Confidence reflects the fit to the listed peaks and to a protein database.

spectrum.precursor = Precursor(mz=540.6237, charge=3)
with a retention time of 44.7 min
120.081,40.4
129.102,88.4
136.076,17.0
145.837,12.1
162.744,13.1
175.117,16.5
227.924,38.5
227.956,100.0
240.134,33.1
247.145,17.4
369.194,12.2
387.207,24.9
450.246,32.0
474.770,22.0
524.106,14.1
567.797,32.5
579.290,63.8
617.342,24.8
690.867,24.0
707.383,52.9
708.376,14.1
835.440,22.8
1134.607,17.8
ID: (pyro)-QKFVADLQKEFAGR
Probability correct: 99%
PTMs: cyclisation to pyroglutamate on the N-terminus; Elemental formula: C74H114N20O21; Calculated mass: 1618.8467 Da; Precursor mass error: +1.6 ppm; Bonds covered: 9 of 13; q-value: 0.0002; From protein: Phosphomannomutase (Pmm2, A0AAX6RWK1); Position in protein: 166-179
Marked peaks: 175.117 y1, 450.246 y4, 579.290 y5, 707.383 y6, 835.440 y7, 474.770 y8^2, 1134.607 y10, 567.797 y10^2, 617.342 y11^2, 690.867 y12^2, 240.134 b2, 387.207 b3, 369.194 b3-H2O, 247.145 internal FV, 120.081 F immonium

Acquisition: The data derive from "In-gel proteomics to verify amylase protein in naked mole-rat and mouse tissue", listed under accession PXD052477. The study's record names Mus musculus and Heterocephalus glaber. The proteins were cleaved with trypsin. Instrument: Orbitrap Exploris 480, HCD.